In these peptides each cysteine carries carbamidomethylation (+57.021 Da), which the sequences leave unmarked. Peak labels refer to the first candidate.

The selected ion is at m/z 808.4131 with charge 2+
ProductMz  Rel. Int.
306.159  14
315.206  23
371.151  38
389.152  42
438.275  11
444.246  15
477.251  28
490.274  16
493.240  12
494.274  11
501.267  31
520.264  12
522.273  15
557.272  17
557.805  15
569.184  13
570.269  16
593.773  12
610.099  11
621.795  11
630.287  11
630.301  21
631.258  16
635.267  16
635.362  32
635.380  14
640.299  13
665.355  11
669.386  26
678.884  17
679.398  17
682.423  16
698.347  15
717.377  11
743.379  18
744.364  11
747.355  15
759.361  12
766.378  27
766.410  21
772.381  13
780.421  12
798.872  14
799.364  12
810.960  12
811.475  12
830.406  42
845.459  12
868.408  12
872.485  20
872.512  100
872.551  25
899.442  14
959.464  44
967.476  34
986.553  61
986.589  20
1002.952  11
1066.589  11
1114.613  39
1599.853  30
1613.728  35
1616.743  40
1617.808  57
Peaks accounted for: y4 = 490.274 | y8 = 872.512 | y9 +N = 986.553 | y10 +Q = 1114.613 | y10++ = 557.805 | b3 +EMQ = 389.152 | b5 +IQ = 630.287 | y12-H2O++ = 669.386
Ranking:
#1 EMQIQNPTAIMIAR (90%)
PTMs: none
Formula: C68H118N20O21S2
Error: -6.5 ppm
Explained intensity: 22%
Backbone bonds with an ion: 5 of 13
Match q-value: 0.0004
Neutral mass: 1614.812 Da
Order not shown by the fragments: E1-Q3, P7-I10, M11-R14

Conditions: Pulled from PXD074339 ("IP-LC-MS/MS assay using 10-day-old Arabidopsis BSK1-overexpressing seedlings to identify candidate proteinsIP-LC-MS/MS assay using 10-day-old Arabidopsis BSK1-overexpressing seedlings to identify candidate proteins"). Material from Arabidopsis thaliana was analysed. Conditions of this sample: material: seedlings; time: 10 days; extract: anti-GFP immunoprecipitation. Proteolytic enzyme: trypsin. Instrument = timsTOF Pro; fragmentation = CID.